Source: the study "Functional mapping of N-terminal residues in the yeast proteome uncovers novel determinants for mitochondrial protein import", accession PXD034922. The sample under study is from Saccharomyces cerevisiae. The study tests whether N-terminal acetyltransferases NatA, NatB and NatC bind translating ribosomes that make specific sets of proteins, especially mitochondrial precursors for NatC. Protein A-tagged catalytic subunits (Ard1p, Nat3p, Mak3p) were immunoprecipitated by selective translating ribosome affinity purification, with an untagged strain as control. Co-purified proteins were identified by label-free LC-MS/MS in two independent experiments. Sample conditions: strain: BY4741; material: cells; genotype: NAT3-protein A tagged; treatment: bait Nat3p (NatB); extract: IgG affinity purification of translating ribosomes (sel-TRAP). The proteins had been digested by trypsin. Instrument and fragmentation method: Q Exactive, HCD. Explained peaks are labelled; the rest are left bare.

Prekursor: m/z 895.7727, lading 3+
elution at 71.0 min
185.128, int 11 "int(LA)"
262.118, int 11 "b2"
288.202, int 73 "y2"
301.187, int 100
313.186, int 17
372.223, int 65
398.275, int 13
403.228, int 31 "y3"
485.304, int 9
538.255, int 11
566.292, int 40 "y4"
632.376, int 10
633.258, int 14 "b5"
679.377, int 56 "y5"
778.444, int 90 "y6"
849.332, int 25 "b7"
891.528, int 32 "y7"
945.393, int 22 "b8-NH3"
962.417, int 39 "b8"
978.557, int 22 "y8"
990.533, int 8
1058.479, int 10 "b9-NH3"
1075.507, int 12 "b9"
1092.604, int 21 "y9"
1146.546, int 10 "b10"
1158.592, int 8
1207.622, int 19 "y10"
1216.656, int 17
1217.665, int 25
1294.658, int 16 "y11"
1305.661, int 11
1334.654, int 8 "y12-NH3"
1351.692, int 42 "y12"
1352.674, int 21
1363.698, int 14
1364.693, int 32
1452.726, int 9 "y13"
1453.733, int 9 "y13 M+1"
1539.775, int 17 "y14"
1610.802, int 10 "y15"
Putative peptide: FNQNETDILASTGSDNSIVLYDLR (99%)
Calculated monoisotopic mass: 2684.2930 Da
Intensity explained: 64%
Protein match: Protein SOF1 (SOF1, P33750)
Position in protein: 227-250
Stretches of unproven order: F1-N2, Q3-E5, T6-D7, L23-R24